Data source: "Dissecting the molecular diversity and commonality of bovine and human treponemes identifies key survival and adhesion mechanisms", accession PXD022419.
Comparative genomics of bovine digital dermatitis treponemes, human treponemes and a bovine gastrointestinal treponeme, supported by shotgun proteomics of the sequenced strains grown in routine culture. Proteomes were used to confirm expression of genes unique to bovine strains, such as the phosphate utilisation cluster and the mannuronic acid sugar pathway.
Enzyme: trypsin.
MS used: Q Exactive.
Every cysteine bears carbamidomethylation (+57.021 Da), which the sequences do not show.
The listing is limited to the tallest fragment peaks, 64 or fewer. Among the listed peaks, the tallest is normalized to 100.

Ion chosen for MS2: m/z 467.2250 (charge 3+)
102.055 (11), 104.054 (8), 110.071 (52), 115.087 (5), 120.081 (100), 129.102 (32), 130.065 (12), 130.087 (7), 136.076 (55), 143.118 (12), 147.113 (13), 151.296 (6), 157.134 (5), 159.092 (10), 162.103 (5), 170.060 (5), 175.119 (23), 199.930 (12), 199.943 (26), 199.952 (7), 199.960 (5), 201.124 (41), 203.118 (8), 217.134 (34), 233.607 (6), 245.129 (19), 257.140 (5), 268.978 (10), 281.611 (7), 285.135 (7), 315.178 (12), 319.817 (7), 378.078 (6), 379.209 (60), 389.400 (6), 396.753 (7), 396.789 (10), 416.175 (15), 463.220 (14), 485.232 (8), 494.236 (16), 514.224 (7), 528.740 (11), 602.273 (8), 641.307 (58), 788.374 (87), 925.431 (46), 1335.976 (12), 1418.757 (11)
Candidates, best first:
* VPFMHFFDGFR: 99%
Chemical formula: C69H90N16O14S
Precursor mass error: -0.8 ppm
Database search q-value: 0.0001
Protein match: Pyruvate:ferredoxin (Flavodoxin) oxidoreductase (nifJ, A0AAE6IUL6)
Location: 165-175
Precursor neutral mass: 1398.653 Da
Order not fixed by the main ion series: V1-P2, G9-F10
Fragment ions:
  104.05 imm M
  110.07 imm H
  120.08 imm F
  175.12 y1
  217.13 internal-PF-CO
  245.13 internal-PF
  257.14 internal-HF-CO
  285.14 internal-HF
  379.21 y3
  416.18 internal-FMH
  463.22 y7++
  494.24 y4
  528.74 y8++
  602.27 y9++
  641.31 y5
  788.37 y6
  925.43 y7